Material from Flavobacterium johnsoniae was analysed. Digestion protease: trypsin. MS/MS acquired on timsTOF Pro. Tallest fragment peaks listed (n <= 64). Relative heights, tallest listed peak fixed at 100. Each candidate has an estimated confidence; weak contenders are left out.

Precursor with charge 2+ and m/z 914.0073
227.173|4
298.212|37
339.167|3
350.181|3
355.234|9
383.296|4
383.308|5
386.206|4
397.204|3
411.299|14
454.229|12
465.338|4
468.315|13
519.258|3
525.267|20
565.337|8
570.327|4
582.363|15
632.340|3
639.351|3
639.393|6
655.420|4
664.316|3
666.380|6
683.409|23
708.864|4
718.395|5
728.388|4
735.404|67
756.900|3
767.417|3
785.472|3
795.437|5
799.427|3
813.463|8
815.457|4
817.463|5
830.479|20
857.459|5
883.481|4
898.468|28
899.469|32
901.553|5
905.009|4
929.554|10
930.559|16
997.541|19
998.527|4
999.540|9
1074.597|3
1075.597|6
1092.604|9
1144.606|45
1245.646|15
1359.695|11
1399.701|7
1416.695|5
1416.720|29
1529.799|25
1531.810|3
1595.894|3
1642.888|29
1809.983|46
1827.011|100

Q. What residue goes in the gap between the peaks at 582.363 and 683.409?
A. The two peaks differ by 101.046; this matches threonine (T), residue mass 101.048.

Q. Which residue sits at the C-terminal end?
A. Lysine (K).

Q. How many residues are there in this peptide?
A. Its length is 17 residues.

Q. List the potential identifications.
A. LAIIGNTFVYPIAGYSK (high, 99%)

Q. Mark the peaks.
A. b3 = 298.212, AIIG internal = 355.234, IGNT internal = 386.206, y3 = 397.204, b4 = 411.299, y4 = 454.229, b5 = 468.315, y5 = 525.267, b6-NH3 = 565.337, b6 = 582.363, b7-NH3 = 666.380, b7 = 683.409, y13^2+ = 708.864, y7 = 735.404, y14-NH3^2+ = 756.900, b8-NH3 = 813.463, b8 = 830.479, y16^2+ = 857.459, y8 = 898.468, a9 = 901.553, precursor-H2O^2+ = 905.009, b9 = 929.554, y9 = 997.541, b10-H2O = 1074.597, b10-NH3 = 1075.597, b10 = 1092.604, y10 = 1144.606, y11 = 1245.646, y12 = 1359.695, y13-NH3 = 1399.701, y13 = 1416.720, y14 = 1529.799, y15 = 1642.888, precursor = 1827.011

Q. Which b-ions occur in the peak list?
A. b3, b4, b5, b6, b7, b8, b9 and b10.

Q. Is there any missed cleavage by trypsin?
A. Zero.